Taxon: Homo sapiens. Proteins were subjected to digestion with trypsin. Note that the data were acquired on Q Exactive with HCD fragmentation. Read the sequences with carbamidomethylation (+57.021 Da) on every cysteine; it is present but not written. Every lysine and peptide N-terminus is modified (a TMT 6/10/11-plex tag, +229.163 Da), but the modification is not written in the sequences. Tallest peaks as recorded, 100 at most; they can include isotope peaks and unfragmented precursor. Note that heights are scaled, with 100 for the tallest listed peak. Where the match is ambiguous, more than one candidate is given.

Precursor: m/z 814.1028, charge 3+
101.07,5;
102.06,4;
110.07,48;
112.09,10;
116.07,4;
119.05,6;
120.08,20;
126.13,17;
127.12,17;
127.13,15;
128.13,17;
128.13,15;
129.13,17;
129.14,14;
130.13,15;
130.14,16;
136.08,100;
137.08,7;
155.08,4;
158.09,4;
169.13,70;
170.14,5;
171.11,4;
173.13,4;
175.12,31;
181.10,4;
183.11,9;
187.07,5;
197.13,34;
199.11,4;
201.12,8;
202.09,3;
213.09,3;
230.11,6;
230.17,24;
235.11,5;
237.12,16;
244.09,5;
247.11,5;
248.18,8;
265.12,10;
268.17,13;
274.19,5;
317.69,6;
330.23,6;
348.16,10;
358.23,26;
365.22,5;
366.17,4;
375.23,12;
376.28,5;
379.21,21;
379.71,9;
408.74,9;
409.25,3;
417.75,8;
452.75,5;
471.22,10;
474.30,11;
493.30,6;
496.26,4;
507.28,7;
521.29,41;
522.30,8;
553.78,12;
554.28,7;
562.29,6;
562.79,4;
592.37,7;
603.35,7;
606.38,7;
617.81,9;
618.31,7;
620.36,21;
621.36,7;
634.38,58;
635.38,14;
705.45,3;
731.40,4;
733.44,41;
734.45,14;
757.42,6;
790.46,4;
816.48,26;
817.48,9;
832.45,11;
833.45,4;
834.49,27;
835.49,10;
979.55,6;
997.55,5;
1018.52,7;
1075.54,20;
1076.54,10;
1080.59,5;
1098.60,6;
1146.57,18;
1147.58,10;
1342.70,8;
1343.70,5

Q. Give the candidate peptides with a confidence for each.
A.
1. QYLVTYTPVAGGETQEVTVR: firm, 99%

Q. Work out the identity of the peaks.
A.
175.12: y1
274.19: y2
375.23: y3
474.30: y4
603.35: y5
731.40: y6
832.45: y7
1018.52: y9
1075.54: y10
1146.57: y11
1342.70: y13
358.23: b1
521.29: b2
634.38: b3
733.44: b4
834.49: b5
997.55: b6
1098.60: b7
158.09: y1-NH3
816.48: b5-H2O
979.55: b6-H2O
1080.59: b7-H2O
330.23: a1
493.30: a2
606.38: a3
705.45: a4
169.13: internal PV-CO
171.11: internal VA
173.13: internal VT-CO
181.10: internal TP-H2O
183.11: internal VT-H2O
187.07: internal GE
197.13: internal PV
199.11: internal TP
201.12: internal VT
230.11: internal TQ
237.12: internal TY-CO
244.09: internal GGE
247.11: internal TY-H2O
265.12: internal TY
268.17: internal PVA
348.16: internal TYT-H2O
366.17: internal TYT
101.07: imm Q
102.06: imm E
112.09: imm R-NH3
136.08: imm Y
230.17: whole tag
126.13: tag reporter
127.12: tag reporter
127.13: tag reporter
128.13: tag reporter
128.13: tag reporter
129.13: tag reporter
129.14: tag reporter
130.13: tag reporter
130.14: tag reporter
137.08: imm Y iso1
170.14: internal PV-CO iso1
522.30: b2 iso1
635.38: b3 iso1
734.45: b4 iso1
817.48: b5-H2O iso1
833.45: y7 iso1
835.49: b5 iso1
1076.54: y10 iso1
1147.58: y11 iso1
1343.70: y13 iso1

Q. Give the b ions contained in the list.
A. b1, b2, b3, b4, b5, b6 and b7.